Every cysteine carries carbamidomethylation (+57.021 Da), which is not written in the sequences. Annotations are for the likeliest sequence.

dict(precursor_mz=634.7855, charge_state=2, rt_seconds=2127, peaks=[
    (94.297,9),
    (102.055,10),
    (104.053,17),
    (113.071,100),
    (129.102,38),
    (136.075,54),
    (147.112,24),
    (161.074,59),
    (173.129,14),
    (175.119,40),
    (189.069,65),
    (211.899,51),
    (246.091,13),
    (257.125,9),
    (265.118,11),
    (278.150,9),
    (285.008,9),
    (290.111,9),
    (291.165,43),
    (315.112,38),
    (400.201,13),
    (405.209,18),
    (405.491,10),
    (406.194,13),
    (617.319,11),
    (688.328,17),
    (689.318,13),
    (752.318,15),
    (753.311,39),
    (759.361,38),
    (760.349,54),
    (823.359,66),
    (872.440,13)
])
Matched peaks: y1 +K at 147.112 | y3 +GS at 291.165 | y4 +N at 405.209 | y7 +AM[+15.9949]E at 752.318 | y8 +A at 823.359 | b2 +GM at 189.069 | b3 +G at 246.091 | y1-18 at 129.102 | y7-64 at 688.328 | y8-64 at 759.361 | y9-64 at 872.440 | b4-18 at 315.112 | a2 at 161.074 | E immonium at 102.055 | M immonium at 104.053
Putative peptide: GMGSIAAM[+15.9949]ENGSK, 99%
Mods: oxidation on M8; Precursor mass error: +2.2 ppm; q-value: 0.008; Measured neutral mass: 1267.556 Da; Residues the ladder does not order: G1-M2, S4-I5, A7-E9, G11-S12

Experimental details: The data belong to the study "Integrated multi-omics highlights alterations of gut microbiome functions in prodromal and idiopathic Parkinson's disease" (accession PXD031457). Sample conditions: organism: human gut metagenome; material: feces. enzyme=trypsin. Acquisition was done on Q Exactive HF.